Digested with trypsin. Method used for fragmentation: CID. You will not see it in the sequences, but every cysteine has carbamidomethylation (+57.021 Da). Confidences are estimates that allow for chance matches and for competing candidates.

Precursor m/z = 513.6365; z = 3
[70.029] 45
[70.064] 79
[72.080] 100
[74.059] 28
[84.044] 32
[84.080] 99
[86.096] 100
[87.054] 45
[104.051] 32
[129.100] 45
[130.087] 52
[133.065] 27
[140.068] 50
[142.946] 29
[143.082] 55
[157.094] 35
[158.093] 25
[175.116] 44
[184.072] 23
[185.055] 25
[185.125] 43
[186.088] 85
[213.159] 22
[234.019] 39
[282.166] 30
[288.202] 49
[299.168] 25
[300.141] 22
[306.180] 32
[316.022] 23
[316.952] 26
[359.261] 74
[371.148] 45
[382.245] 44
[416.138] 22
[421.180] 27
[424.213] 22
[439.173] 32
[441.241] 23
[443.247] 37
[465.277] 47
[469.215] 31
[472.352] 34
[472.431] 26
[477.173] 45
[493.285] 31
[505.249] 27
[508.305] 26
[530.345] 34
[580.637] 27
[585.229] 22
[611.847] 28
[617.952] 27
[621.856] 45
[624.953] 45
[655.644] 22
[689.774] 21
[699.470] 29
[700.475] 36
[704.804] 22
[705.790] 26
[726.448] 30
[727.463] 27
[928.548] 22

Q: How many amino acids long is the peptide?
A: Residues: 15.

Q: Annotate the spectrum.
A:
| m/z | ion |
|---|---|
| 72.080 | imm(V) |
| 74.059 | y(1)++ |
| 84.044 | imm(Q-NH3) |
| 84.080 | imm(K-NH3) |
| 86.096 | imm(L/I) |
| 87.054 | a(1)+ |
| 129.100 | y(1)-H2O+ |
| 130.087 | y(1)-NH3+ |
| 158.093 | a(2)+ |
| 186.088 | b(2)+ |
| 299.168 | b(3)+ |
| 359.261 | y(3)+ |
| 424.213 | b(5)-NH3+ |
| 441.241 | b(5)+ |
| 472.352 | y(4)+ |
| 493.285 | y(9)++ |
| 611.847 | y(12)-H2O++ |
| 699.470 | y(6)+ |
| 928.548 | y(8)+ |

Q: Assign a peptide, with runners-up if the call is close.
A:
* NALAAIGNDQVILVK [99%]